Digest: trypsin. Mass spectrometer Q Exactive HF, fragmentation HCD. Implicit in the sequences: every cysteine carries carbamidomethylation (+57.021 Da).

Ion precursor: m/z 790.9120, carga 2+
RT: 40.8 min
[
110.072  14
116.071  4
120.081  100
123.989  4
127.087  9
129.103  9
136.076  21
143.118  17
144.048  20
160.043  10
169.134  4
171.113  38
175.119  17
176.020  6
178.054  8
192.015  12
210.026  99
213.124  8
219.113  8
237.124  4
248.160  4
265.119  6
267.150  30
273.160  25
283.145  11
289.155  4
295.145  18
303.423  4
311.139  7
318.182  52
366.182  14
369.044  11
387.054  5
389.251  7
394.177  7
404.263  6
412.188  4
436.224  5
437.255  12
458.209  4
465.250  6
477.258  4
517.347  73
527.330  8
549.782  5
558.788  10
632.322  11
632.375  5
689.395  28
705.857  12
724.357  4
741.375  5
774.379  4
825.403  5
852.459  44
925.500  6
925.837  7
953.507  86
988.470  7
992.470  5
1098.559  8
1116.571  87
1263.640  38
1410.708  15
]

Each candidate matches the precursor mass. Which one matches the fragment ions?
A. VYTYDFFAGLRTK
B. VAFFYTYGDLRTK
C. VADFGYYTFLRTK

Option B: VAFFYTYGDLRTK. Matched ions (b and y): 4 for A, 18 for B and 7 for C.

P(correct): 99%
Fragment assignments:
120.08	imm(F)
1116.57	y9+
953.51	y8+
517.35	y4+
318.18	b3+
852.46	y7+
1263.64	y10+
171.11	b2+
267.15	int(FF-CO)
689.40	y6+
136.08	imm(Y)
295.15	int(FF)
143.12	a2+
1410.71	y11+
366.18	int(AFF)
437.26	a4+
705.86	y11++
632.32	y10++
283.15	int(FY-CO)
558.79	y9++
129.10	y1-H2O+
1098.56	y9-H2O+
219.11	int(AF)
394.18	int(FYT-H2O)
311.14	int(FY)
265.12	int(YT)
465.25	b4+
404.26	y3+
632.38	y5+
741.38	y12++
549.78	y9-H2O++
458.21	int(FFY)
477.26	y8++
237.12	int(YT-CO)
412.19	int(FYT)
248.16	y2+